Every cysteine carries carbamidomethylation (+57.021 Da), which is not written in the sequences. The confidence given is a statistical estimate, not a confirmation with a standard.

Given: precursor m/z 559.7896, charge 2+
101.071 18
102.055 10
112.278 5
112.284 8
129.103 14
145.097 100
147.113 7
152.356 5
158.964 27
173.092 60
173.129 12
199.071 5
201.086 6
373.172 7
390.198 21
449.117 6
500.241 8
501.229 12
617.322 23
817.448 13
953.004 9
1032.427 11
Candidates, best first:
- TAESIVQNEK: 99%
Modified residues: none | Elemental formula: C46H79N13O19 | Precursor mass error: +2.8 ppm | Bonds covered: 5 of 9 | Protein: Transglutaminase (TPE_0769, S5ZT21) | Protein positions: 375-384 | Precursor neutral mass: 1117.565 Da | Order not fixed by the main ion series: T1-A2, S4-I5, V6-Q7, N8-E9
Fragment ions: 101.071 (Q immonium), 102.055 (E immonium), 129.103 (y1-H2O), 145.097 (a2), 147.113 (y1), 173.092 (b2), 201.086 (int. AE), 373.172 (y3-NH3), 390.198 (y3), 500.241 (y4-H2O), 501.229 (y4-NH3), 617.322 (y5), 817.448 (y7)

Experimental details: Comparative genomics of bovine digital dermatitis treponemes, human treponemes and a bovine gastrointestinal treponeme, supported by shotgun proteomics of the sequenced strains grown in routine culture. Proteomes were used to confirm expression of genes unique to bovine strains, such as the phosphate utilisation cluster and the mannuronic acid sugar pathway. Enzyme: trypsin. The spectra were recorded on Q Exactive.